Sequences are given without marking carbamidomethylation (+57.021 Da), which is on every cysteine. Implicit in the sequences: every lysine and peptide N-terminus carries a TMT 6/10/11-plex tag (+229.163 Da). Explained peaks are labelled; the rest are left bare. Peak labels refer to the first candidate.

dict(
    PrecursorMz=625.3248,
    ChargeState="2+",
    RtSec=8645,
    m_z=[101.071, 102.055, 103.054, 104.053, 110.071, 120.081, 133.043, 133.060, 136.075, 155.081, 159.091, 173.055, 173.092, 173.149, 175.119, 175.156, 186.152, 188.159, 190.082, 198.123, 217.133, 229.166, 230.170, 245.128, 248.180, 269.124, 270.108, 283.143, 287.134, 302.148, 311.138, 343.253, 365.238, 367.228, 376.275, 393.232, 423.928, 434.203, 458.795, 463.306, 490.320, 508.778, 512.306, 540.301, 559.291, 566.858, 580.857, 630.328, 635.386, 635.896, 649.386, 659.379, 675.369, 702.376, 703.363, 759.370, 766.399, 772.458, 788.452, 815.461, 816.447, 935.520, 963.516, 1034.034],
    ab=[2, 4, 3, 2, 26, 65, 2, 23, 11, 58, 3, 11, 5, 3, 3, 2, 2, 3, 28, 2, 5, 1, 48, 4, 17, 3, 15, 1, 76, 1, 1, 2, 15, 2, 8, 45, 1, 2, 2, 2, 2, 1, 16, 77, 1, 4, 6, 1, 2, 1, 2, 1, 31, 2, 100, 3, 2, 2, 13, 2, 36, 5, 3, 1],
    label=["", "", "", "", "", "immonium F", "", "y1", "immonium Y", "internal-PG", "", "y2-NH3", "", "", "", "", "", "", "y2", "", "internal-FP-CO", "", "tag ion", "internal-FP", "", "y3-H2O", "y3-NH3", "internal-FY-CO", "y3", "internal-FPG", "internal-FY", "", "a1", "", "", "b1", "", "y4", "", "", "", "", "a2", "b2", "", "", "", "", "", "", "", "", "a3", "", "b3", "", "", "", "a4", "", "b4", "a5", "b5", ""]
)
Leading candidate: YFYLFPGN
ID confidence: 0.99
Modifications: only the fixed ones; Calculated monoisotopic mass: 1248.6382 Da; Error: -2.5 ppm; Matched intensity: 84%; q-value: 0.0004; Order taken from the database: none

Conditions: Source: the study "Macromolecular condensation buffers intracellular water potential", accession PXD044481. The biological source of the sample is Mus musculus. Proteolysis: trypsin. Run on Q Exactive, fragmented with HCD.